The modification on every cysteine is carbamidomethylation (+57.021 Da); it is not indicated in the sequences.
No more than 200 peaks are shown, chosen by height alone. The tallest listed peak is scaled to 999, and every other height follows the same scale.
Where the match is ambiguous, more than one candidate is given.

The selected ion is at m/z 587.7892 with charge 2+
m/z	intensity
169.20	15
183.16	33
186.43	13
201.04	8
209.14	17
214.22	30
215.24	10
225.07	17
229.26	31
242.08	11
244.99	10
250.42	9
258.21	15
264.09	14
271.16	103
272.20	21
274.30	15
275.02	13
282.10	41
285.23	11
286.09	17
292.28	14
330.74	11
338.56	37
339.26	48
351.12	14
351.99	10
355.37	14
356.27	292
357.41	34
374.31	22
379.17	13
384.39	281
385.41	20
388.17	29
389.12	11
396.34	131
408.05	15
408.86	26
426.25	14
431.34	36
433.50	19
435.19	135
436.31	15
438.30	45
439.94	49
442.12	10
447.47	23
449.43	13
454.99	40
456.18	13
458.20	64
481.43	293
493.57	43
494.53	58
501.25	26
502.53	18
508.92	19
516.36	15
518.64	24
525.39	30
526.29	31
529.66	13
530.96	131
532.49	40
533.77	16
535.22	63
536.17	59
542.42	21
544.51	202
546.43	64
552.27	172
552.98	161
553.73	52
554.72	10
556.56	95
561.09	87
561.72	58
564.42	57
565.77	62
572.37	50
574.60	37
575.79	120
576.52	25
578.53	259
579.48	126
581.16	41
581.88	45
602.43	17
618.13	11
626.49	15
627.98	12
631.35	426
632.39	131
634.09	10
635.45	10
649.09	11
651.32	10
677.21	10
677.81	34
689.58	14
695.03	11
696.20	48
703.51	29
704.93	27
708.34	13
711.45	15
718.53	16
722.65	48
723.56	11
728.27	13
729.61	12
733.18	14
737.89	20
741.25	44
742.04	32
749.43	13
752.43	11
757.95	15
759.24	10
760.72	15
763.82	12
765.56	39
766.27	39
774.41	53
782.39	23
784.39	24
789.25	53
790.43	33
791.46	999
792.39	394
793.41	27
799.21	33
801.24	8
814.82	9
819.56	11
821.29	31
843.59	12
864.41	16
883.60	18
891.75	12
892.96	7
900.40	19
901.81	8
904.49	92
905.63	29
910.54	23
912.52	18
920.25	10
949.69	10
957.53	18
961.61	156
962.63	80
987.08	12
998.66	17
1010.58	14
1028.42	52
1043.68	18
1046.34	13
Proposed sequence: GGVGICPVCGAK [firm, 99%]
Modified residues: only the fixed ones; Formula: C48H83N15O15S2; Calculated monoisotopic mass: 1173.5634 Da; Error: +0.3 ppm; Matched intensity: 50%; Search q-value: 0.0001; Residues the ladder does not order: P7-V8, C9-A11
Fragment ions: y7 at 791.46, y6 at 631.35, y7 13C at 792.39, y9++ at 481.43, a5 at 356.27, b5 at 384.39, b6 at 544.51, y9 at 961.61, y4 at 435.19, y6 13C at 632.39, y7++ at 396.34, y10++ at 530.96, b4 at 271.16, y8 at 904.49, y9 13C at 962.63, y7-NH3 at 774.41, b11 at 1028.42, b6-H2O at 526.29, b3 at 214.22, y8 13C at 905.63, b5 13C at 385.41, y4 13C at 436.31

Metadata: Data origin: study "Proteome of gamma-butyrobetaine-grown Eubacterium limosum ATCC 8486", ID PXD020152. Sample origin: Eubacterium limosum. Proteolysis: trypsin. Acquisition instrument: Orbitrap Fusion. The fragment scans are low resolution (about ±0.5 m/z).